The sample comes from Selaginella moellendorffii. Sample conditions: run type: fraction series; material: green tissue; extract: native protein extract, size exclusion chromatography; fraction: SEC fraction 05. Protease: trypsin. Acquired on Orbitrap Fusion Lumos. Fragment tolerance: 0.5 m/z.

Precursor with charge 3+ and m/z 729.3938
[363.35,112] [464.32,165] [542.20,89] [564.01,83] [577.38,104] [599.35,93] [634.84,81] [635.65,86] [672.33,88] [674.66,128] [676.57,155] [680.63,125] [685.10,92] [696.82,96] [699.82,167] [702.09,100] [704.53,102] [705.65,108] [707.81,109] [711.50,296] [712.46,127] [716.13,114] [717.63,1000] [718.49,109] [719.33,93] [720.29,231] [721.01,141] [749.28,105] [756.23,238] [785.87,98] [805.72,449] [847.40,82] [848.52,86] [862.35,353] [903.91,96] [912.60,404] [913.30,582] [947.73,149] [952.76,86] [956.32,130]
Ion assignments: 363.35 y(3); 464.32 y(4); 564.01 b(10)²⁺; 577.38 y(5); 599.35 b(11)²⁺; 634.84 b(12)²⁺; 676.57 y(6); 680.63 y(13)²⁺; 699.82 b(13)²⁺; 756.23 b(14)²⁺; 805.72 b(15)²⁺; 862.35 b(16)²⁺; 912.60 b(17)²⁺; 956.32 b(18)²⁺
Proposed sequence: RIEGEELALDAAELVITSTR 99%
Modifications: none | Formula: C93H160N26O34 | Calculated monoisotopic mass: 2185.1590 Da | Matched intensity: 38% | Protein's organism: Selaginella moellendorffii | Residues whose order the peaks leave open: R1-L7, A8-D10, T19-R20